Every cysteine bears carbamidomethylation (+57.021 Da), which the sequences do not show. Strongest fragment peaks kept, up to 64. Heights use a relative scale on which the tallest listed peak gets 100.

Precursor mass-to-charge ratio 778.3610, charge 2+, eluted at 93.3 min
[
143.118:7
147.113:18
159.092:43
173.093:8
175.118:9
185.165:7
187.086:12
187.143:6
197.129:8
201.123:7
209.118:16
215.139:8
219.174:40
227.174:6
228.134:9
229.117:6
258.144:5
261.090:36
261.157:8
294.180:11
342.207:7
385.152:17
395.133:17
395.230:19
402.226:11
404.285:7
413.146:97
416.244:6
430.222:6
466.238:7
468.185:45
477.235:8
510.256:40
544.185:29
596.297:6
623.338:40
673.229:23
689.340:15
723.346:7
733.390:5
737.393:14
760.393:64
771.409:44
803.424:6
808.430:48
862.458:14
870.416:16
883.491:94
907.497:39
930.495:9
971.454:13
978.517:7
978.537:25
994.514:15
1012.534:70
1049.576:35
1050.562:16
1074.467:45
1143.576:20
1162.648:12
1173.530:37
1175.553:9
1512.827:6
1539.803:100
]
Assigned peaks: 147.113 -> y1+ +K, 294.180 -> y2+ +F, 395.230 -> y3+ +T, 510.256 -> y4+ +D, 623.338 -> y5+ +I, 883.491 -> y7+ +LF, 1012.534 -> y8+ +E, 1143.576 -> y9+ +M, 413.146 -> b3+ +(-17.03)-QDW, 544.185 -> b4+ +M, 673.229 -> b5+ +E, 395.133 -> b3-H2O+, 385.152 -> a3+, 477.235 -> int(FIDT), 159.092 -> Imm-W
Ranking: {"(-17.03)-QDWMELFIDTFK": 0.99}
Calculated monoisotopic mass: 1554.7065 Da | Precursor mass error: +0.6 ppm | Intensity explained: 38% | Backbone bonds with an ion: 8 of 11 | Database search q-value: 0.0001 | Precursor neutral mass: 1554.707 Da | Residues the ladder does not order: Q1-W3, L6-F7

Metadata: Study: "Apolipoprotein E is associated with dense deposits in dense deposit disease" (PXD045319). Species: Homo sapiens. Experimental condition: material: laser-microdissected glomeruli (FFPE kidney biopsy); clinical group: dense deposit disease. Enzyme: trypsin.